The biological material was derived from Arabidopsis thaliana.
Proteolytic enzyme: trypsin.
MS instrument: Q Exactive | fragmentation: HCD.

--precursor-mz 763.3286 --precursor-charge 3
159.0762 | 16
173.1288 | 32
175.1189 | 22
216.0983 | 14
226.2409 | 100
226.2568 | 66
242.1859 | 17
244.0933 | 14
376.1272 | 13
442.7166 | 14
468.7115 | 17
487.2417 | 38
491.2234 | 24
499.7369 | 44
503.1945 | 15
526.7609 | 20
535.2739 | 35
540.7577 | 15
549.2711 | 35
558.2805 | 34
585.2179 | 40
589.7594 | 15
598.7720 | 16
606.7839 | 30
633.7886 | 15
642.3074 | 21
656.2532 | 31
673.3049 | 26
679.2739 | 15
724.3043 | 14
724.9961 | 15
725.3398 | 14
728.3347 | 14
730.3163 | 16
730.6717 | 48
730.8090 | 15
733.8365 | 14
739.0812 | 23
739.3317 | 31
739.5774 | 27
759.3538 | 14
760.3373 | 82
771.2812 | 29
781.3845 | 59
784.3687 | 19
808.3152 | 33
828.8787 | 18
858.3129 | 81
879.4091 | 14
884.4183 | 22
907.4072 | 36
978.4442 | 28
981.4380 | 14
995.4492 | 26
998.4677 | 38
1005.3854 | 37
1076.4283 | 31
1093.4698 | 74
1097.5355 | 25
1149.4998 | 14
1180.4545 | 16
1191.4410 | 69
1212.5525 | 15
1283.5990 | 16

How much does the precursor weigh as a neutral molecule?
2286.964 Da, from (m/z − 1.00728) × 3.

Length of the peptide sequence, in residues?
20 residues in total.

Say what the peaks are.
175.12: y1 | 585.22: y4 | 656.25: y5 | 771.28: y6 | 858.31: y7 | 1005.39: y8 | 503.19: y8^2+ | 1076.43: y9 | 1191.44: y10 | 242.19: b2 | 884.42: b8 | 442.72: b8^2+ | 998.47: b9 | 499.74: b9^2+ | 1097.54: b10 | 549.27: b10^2+ | 1212.55: b11 | 606.78: b11^2+ | 1283.60: b12 | 642.31: b12^2+ | 759.35: b14^2+ | 487.24: y4-H3PO4 | 558.28: y5-H3PO4 | 673.30: y6-H3PO4 | 760.34: y7-H3PO4 | 907.41: y8-H3PO4 | 978.44: y9-H3PO4 | 1093.47: y10-H3PO4 | 808.32: y14-NH3^2+ | 981.44: b9-NH3 | 491.22: b9-NH3^2+ | 540.76: b10-NH3^2+ | 633.79: b12-NH3^2+ | 730.67: parent-H3PO4^3+ | 244.09: internal DAG

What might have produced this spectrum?
* LKADNNNNNVDAFSDAGWS(+79.97)R: confident, 99%

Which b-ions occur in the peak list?
b2, b8, b9, b10, b11, b12 and b14.

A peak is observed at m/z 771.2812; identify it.
m/z 771.2812 is due to y6, that is, the last 6 residues (DAGWSR), charge 1+.

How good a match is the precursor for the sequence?
Error -0.7 ppm vs. calculated m/z 763.3291.